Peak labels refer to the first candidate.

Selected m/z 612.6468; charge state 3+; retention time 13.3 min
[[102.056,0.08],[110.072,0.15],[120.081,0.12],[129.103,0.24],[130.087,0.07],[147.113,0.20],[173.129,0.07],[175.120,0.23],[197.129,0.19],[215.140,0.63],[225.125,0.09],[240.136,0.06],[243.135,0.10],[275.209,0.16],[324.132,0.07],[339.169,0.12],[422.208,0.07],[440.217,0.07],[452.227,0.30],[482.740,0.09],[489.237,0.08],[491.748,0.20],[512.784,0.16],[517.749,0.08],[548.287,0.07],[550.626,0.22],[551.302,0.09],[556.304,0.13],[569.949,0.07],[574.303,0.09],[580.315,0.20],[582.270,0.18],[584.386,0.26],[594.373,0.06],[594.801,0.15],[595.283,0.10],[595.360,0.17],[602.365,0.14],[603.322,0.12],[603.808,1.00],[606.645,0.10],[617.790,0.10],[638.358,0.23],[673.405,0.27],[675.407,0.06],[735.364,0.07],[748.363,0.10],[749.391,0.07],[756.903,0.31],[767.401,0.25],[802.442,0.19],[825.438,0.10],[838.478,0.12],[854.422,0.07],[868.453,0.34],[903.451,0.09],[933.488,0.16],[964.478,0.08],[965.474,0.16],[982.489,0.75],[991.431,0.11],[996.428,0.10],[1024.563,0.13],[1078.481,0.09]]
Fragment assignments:
147.113 y1
602.365 y5
673.405 y6
802.442 y7
933.488 y8
756.903 y14 2+
825.438 y15 2+
550.626 y15 3+
574.303 y16 3+
324.132 b3
735.364 b7
903.451 b9
452.227 b9 2+
517.749 b10 2+
582.270 b11 2+
617.790 b12 2+
129.103 y1-H2O
130.087 y1-NH3
606.645 parent-H2O 3+
102.056 Imm-E
110.072 Imm-H
Candidate peptides: {"DAHGRPTPAMEAALRDK": "secure, 99%"}
Formula: C76H126N26O25S
Calculated mass: 1834.9108 Da
Precursor error: +4.2 ppm
Intensity explained: 30%
Bonds covered: 9 of 16
From protein: Smr family protein (DVU_2331, Q729L9)
Measured neutral mass: 1834.919 Da

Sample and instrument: Species in the dataset: Nitratidesulfovibrio vulgaris str. Hildenborough and Methanococcus maripaludis S2. Sample details: material: whole cells; medium: CCMA medium, anaerobic, 37 °C; time: stationary phase. The peptides come from proteins digested with trypsin. Instrument: Orbitrap Exploris 480, HCD.